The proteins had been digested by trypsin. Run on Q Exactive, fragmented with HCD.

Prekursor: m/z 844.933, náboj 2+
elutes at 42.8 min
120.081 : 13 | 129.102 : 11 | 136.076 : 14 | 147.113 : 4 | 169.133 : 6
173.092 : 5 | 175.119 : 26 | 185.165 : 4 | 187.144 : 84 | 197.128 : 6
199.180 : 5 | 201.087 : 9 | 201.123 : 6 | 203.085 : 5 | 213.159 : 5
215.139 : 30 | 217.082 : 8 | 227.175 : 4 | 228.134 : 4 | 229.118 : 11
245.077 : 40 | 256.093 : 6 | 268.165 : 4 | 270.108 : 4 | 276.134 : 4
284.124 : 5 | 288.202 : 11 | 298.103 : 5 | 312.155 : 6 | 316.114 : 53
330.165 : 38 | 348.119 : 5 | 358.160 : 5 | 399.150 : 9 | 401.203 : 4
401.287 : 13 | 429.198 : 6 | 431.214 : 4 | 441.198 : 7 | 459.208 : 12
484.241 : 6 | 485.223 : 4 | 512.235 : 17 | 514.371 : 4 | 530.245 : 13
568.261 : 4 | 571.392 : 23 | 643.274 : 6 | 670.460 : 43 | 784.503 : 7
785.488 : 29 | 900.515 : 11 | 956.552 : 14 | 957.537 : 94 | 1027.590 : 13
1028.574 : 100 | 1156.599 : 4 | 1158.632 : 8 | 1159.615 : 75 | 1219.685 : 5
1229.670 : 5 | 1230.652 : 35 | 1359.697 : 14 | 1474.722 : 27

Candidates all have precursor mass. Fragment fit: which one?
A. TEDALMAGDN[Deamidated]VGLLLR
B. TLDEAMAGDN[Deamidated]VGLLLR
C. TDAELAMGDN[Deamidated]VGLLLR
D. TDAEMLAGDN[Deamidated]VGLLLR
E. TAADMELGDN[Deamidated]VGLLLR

Choice B, TLDEAMAGDN[Deamidated]VGLLLR.

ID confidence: 0.99
Ion assignments: internal EA-CO = 173.09 | y1 = 175.12 | a2 = 187.14 | b2-H2O = 197.13 | internal LL-CO = 199.18 | internal EA = 201.09 | internal LD-CO = 201.12 | internal AM = 203.09 | b2 = 215.14 | internal DE-CO = 217.08 | internal LL = 227.18 | internal LD = 229.12 | internal DE = 245.08 | y2 = 288.20 | internal DEA-H2O = 298.10 | b3-H2O = 312.16 | internal DEA = 316.11 | b3 = 330.17 | internal LDE = 358.16 | y3 = 401.29 | internal LDEA = 429.20 | a4 = 431.21 | b4-H2O = 441.20 | b4 = 459.21 | b5-H2O = 512.24 | y4 = 514.37 | b5 = 530.25 | y5 = 571.39 | b6-H2O = 643.27 | y6 = 670.46 | y7 = 785.49 | y8 = 900.52 | y9 = 957.54 | y10 = 1028.57 | y11 = 1159.62 | y12 = 1230.65 | y13 = 1359.70 | y14 = 1474.72